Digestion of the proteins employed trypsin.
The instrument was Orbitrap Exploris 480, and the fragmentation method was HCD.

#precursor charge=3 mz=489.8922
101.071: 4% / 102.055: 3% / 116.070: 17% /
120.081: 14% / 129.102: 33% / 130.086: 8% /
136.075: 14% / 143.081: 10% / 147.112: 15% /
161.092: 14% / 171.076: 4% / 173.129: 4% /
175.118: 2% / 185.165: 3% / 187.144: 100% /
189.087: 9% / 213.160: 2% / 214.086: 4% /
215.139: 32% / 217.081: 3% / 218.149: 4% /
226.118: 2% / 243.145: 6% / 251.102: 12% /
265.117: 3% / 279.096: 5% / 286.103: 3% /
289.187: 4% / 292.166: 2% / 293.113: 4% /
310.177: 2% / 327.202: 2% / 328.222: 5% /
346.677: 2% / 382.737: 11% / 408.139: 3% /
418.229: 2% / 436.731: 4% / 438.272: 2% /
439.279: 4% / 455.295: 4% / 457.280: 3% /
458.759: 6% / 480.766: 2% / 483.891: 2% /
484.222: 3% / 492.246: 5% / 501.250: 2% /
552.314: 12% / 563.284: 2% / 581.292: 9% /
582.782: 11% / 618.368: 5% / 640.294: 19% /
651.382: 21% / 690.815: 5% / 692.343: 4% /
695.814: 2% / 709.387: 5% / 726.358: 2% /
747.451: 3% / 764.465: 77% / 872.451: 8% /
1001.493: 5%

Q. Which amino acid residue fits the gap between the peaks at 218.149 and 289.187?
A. The gap is 71.038, which matches alanine (A), residue mass 71.037.

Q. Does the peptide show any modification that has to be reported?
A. No, nothing to report.

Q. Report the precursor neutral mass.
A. It is 1466.655 Da, since (m/z − 1.00728) × 3 gives that value.

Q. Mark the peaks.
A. 147.112 (y1); 218.149 (y2); 289.187 (y3); 418.229 (y4); 581.292 (y5); 709.387 (y6); 872.451 (y7); 436.731 (y7++); 1001.493 (y8); 501.250 (y8++); 582.782 (y9++); 640.294 (y10++); 690.815 (y11++); 189.087 (b2); 129.102 (y1-H2O); 130.086 (y1-NH3); 563.284 (y5-H2O); 492.246 (y8-H2O++); 171.076 (b2-H2O); 286.103 (b3-H2O); 161.092 (a2); 483.891 (parent-H2O+++); 408.139 (int. DYE); 102.055 (imm. E); 136.075 (imm. Y); 484.222 (parent-H2O+++ isotope)

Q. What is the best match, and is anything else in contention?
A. STDYEYKYEAAK, probability 99%
Probable co-eluting peptide: TILVNKYK, 2+, precursor 489.80. Ions: 215.139 (b2); 310.177 (y2); 328.222 (b3); 438.272 (y3); 552.314 (y4); 651.382 (y5); 764.465 (y6)